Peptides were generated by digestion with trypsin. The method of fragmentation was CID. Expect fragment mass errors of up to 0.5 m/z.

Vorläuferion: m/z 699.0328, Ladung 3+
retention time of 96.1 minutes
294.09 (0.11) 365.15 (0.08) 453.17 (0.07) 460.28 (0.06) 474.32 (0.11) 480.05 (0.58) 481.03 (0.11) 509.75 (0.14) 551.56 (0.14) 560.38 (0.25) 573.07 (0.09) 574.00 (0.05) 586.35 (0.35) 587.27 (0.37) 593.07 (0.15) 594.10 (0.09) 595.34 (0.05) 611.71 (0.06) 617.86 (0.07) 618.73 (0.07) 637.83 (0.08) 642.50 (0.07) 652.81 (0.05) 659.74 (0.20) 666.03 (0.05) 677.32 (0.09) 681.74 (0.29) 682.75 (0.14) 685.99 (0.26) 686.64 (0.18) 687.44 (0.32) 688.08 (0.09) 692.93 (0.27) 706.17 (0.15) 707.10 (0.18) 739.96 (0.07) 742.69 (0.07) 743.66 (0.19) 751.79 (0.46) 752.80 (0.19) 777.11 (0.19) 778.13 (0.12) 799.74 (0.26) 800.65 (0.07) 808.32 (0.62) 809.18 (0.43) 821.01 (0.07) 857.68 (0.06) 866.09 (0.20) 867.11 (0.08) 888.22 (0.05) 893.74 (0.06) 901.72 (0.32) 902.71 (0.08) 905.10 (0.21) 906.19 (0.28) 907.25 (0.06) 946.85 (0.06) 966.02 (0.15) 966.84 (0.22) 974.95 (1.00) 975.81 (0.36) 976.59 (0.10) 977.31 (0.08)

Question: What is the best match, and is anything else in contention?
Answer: DEHPLANVAATAQALLDAFK
Match probability: 99%

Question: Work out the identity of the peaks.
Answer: 294.09 (y2+) | 365.15 (y3+) | 453.17 (y8++) | 474.32 (b9++) | 480.05 (y4+) | 481.03 (y4+ isotope) | 509.75 (b10++) | 560.38 (b11++) | 593.07 (y5+) | 659.74 (b13++ or y13++) | 688.08 (y6-H2O+) | 692.93 (prec-H2O+++) | 706.17 (y6+) | 751.79 (b15++) | 777.11 (b7+ or y7+) | 808.32 (b16++) | 866.09 (b17++) | 888.22 (y8-NH3+) | 901.72 (b18++) | 905.10 (y8+) | 974.95 (b19++)

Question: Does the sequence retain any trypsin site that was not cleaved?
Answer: No site was missed.